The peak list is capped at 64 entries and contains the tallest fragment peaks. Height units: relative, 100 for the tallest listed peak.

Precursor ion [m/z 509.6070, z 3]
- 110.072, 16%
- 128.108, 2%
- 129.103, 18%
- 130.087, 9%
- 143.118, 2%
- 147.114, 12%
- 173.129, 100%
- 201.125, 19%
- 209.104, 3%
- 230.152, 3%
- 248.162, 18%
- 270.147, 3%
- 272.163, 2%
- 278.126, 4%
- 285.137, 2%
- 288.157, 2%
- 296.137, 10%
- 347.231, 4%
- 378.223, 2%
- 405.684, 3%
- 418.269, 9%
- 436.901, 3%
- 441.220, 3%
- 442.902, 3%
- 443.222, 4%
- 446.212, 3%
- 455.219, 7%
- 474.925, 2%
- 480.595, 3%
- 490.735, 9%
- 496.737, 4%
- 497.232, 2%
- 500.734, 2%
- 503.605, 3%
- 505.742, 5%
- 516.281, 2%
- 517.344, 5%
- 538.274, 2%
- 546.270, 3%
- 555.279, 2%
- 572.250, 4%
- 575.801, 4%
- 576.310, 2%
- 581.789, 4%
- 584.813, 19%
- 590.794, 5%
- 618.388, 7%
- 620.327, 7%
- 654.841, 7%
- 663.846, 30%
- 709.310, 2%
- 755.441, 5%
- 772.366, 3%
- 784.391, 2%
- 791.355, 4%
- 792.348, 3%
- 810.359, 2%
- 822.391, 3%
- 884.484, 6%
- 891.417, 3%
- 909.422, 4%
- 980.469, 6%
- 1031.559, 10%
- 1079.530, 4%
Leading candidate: SLSAHFEHTVAVTK (prob. 0.99)
Monoisotopic mass: 1525.7889 Da
Precursor mass error: +6.7 ppm
Bonds covered: 13 of 13
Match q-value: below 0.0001
From protein: Methionine aminopeptidase (map, A0A4V0YR36)
Position in protein: 232-245
Observed mass: 1525.799 Da
Order not fixed by the main ion series: none
Annotation:
mz,ion
110.072,imm H
129.103,y1-H2O
130.087,y1-NH3
147.114,y1
173.129,a2
201.125,b2
209.104,internal AH
230.152,y2-H2O
248.162,y2
270.147,b3-H2O
272.163,internal LSA
278.126,internal SAH-H2O
285.137,internal HF
288.157,b3
296.137,internal SAH
347.231,y3
378.223,y7++
418.269,y4
442.902,y12+++
446.212,b8-H2O++
455.219,b8++
480.595,y13+++
496.737,b9-H2O++
503.605,p-H2O+++
505.742,b9++
516.281,y9++
517.344,y5
546.270,b10-H2O++
555.279,b10++
575.801,y10-H2O++
581.789,b11-H2O++
584.813,y10++
590.794,b11++
618.388,y6
620.327,y11++
654.841,y12-H2O++
663.846,y12++
755.441,y7
772.366,b7
884.484,y8
891.417,b8-H2O
909.422,b8
1031.559,y9

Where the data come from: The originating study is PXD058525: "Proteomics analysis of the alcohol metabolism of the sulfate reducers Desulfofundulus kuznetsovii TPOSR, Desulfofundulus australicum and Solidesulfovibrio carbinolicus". Recorded for this sample: material: cells; genotype: wild type; treatment: electron donor: ethanol; dose: 20 mM; medium: sulfate basal medium with cobalt and vitamin B12; time: mid-exponential phase. The peptides result from digestion with trypsin. Which instrument and fragmentation? Orbitrap Exploris 480 and HCD.